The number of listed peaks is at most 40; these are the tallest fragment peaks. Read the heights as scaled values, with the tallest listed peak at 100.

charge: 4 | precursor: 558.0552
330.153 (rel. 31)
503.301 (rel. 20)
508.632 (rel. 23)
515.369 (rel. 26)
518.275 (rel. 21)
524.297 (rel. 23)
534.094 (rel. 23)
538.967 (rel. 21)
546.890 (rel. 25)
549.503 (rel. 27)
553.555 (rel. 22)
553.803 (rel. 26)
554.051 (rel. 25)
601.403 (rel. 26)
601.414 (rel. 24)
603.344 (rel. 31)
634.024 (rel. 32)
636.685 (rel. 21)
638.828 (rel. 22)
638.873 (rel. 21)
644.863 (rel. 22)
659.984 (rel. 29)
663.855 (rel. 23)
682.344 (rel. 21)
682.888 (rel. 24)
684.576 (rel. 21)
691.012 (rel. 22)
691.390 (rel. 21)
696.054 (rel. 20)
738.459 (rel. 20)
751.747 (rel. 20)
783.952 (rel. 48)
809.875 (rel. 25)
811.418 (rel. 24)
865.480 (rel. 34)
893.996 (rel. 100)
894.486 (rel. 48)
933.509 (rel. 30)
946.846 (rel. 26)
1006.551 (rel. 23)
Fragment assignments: 893.996: y15 2+, 783.952: y13 2+, 865.480: y14 2+, 634.024: y16 3+, 330.153: b3, 601.403: y5, 553.803: prec-NH3 4+, 554.051: prec-NH3 4+ isotope, 553.555: prec-H2O 4+, 738.459: y6
Best candidate: PMTLGYWNTRGLTHSIRLL
Certainty: probable, 90%
Formula: C101H161N29O26S

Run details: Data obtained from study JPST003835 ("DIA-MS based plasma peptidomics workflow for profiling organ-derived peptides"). The sample derives from Mus musculus. No protease was added before measurement. MS used: timsTOF HT.